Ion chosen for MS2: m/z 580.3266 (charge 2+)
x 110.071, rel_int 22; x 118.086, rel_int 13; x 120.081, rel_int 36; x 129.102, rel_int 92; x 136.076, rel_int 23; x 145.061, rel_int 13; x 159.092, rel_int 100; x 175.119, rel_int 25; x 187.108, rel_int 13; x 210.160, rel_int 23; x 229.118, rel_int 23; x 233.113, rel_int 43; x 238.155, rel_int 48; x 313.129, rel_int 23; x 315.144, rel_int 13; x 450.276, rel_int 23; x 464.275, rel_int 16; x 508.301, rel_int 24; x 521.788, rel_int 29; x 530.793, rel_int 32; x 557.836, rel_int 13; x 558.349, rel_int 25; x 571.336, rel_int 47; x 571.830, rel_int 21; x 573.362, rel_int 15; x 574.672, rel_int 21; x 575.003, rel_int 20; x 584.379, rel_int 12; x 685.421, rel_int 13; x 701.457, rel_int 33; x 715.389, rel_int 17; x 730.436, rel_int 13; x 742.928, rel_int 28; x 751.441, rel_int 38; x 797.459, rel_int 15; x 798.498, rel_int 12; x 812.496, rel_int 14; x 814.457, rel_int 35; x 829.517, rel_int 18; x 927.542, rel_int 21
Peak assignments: 118.086: y_1 +V, 233.113: y_2 +D, 573.362: y_5 +KVL, 701.457: y_6 +K, 829.517: y_7 +Q, 508.301: y_8^2 +W, 145.061: b_2 +GS, 715.389: b_6, 814.457: b_7 +V, 927.542: b_8 +L, 464.275: b_8^2, 521.788: b_9^2 +D, 313.129: b_3-H2O, 571.336: internal-WQKK, 159.092: imm. W
Top candidate: GSWQKKVLDV (confidence 0.99)
Molecular formula: C53H86N14O15 | Error: -0.9 ppm | Share of listed intensity explained: 42% | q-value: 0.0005 | Species: Homo sapiens | Observed mass: 1158.639 Da

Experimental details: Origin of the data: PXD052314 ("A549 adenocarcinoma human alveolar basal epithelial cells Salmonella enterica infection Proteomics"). Species listed for the study: Escherichia coli and Homo sapiens. Experimental condition: strain: A549; material: cells. Digestion enzyme: none used. Data were collected with HCD fragmentation on Orbitrap Exploris 480.